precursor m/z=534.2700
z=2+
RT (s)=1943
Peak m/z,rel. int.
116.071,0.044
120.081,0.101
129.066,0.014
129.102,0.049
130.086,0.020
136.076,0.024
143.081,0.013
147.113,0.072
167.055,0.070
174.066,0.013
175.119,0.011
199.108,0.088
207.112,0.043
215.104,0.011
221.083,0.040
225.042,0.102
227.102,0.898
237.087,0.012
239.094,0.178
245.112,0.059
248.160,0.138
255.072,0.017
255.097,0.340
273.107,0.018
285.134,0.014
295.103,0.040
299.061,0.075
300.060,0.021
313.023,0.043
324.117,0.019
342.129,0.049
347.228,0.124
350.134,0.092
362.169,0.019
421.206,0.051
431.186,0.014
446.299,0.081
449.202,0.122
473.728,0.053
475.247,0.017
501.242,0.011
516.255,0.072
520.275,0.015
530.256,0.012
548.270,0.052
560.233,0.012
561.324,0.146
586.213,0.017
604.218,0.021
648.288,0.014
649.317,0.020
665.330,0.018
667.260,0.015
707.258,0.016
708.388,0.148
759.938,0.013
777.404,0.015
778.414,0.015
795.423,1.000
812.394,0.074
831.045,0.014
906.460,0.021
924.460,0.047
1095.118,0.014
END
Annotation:
| m/z | ion |
|---|---|
| 795.423 | y7 |
| 255.097 | b2-H2O |
| 708.388 | y6 |
| 561.324 | y5 |
| 248.160 | y2 |
| 347.228 | y3 |
| 449.202 | int(SFDV) |
| 120.081 | imm F |
| 350.134 | int(SFD) |
| 446.299 | y4 |
| 147.113 | y1 |
| 245.112 | a2 |
| 342.129 | b3-H2O |
| 129.102 | y1-H2O |
| 924.460 | y8 |
| 116.071 | a1 |
| 906.460 | y8-H2O |
| 604.218 | b5-H2O |
| 130.086 | y1-NH3 |
| 362.169 | int(FDV) |
| 273.107 | b2 |
| 778.414 | y7-H2O 13C |
| 777.404 | y7-H2O |
| 215.104 | int(DV) |
Top candidate: (ac)-TESFDVVTK
Reliability: high, 90%
Mods: acetylation on the N-terminus
Precursor mass error: +6.7 ppm
Explained intensity: 55%
Protein match: Claudin domain-containing protein 1 (CLDND1, Q9NY35)
Residues: 97-105
Organism: Homo sapiens
Measured neutral mass: 1066.525 Da
Residues the ladder does not order: none

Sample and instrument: The sample originates from Homo sapiens. Peptides were generated by digestion with trypsin. Fragment ions were generated by HCD.